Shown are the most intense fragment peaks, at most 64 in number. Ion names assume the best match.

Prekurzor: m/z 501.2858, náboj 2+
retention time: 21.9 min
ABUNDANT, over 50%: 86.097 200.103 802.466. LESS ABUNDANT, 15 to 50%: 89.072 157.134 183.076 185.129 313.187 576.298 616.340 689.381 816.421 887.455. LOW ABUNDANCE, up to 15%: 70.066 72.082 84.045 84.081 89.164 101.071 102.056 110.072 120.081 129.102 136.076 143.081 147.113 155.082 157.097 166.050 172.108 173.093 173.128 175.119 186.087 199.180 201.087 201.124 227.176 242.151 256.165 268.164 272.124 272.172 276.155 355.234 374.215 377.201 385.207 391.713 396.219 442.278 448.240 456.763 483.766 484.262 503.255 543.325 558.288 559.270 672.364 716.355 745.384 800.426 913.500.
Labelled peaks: 84.045 -> imm E-H2O | 84.081 -> imm K-NH3 | 86.097 -> imm L/I | 101.071 -> imm Q | 102.056 -> imm E | 129.102 -> y1-H2O | 147.113 -> y1 | 155.082 -> int. AT-H2O | 172.108 -> a2 | 173.093 -> int. AT | 183.076 -> b2-NH3 | 199.180 -> int. IL-CO | 200.103 -> b2 | 227.176 -> int. IL | 242.151 -> int. QI | 276.155 -> y2 | 313.187 -> b3 | 355.234 -> int. QIL | 377.201 -> y3 | 448.240 -> y4 | 456.763 -> y8-H2O(2+) | 558.288 -> y5-H2O | 559.270 -> y5-NH3 | 576.298 -> y5 | 689.381 -> y6 | 802.466 -> y7 | 913.500 -> y8-NH3
Candidate: AQILQATEK (confidence 0.99)
Modified residues: none | Error: +1.7 ppm | Bonds covered: 7 of 8 | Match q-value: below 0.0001

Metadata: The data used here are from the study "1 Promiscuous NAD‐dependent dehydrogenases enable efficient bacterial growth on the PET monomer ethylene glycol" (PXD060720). Sample: Paracoccus denitrificans SD1. The sample: material: cells. Proteolysis: trypsin. The measurements used Orbitrap Exploris 480 as the mass spectrometer and HCD for fragmentation.